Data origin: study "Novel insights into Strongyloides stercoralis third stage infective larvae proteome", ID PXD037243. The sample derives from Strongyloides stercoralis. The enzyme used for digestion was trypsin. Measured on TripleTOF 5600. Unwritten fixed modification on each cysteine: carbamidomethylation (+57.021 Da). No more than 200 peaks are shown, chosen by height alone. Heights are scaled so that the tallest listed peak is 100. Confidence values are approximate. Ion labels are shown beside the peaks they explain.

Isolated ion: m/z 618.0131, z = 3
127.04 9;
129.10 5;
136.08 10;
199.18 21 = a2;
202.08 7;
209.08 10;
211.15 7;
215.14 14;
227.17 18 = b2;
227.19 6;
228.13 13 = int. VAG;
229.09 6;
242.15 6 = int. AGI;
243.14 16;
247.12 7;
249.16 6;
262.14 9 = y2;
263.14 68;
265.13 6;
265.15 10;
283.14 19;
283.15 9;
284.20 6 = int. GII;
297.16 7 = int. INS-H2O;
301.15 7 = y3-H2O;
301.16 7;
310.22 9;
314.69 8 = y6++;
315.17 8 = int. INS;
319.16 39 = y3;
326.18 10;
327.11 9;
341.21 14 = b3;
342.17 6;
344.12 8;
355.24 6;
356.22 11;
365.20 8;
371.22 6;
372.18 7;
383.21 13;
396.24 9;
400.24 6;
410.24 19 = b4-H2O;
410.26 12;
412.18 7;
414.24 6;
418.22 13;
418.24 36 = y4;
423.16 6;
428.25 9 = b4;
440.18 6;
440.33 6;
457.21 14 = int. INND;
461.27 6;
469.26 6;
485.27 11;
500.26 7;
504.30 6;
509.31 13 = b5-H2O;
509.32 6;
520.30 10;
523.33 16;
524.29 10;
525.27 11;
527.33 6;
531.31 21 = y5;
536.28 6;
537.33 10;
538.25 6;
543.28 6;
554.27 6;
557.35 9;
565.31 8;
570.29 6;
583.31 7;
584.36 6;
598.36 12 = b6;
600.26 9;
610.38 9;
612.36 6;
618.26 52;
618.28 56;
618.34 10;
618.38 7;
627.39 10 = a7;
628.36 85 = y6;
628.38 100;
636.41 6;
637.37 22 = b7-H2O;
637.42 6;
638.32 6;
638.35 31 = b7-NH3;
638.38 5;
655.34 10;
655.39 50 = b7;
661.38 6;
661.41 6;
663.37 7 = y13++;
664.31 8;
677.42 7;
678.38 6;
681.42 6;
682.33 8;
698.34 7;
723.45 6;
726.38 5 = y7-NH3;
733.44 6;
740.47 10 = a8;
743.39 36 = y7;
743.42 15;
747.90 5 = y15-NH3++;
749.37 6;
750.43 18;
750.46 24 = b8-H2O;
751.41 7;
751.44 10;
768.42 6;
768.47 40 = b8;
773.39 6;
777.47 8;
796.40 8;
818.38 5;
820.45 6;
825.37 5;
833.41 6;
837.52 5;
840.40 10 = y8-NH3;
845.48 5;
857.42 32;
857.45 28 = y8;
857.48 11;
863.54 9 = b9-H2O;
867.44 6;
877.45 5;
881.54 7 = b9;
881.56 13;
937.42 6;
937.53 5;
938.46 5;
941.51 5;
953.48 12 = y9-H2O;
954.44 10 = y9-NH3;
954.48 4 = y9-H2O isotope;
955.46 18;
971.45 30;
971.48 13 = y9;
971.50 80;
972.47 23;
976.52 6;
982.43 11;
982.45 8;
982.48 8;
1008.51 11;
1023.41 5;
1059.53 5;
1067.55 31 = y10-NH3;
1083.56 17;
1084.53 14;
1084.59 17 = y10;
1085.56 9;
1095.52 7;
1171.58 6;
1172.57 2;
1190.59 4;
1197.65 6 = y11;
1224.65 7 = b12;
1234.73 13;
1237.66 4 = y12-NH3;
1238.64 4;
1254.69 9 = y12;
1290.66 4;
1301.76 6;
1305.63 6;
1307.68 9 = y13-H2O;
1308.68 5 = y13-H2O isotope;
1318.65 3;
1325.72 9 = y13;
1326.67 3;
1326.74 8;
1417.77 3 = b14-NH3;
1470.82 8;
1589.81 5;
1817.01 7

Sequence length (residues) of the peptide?
18 residues.

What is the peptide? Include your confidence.
1. LINSVAGIINNDPIVGDK - 99%

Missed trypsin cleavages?
No missed cleavages.

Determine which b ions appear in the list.
b2, b3, b4, b6, b7, b8, b9 and b12.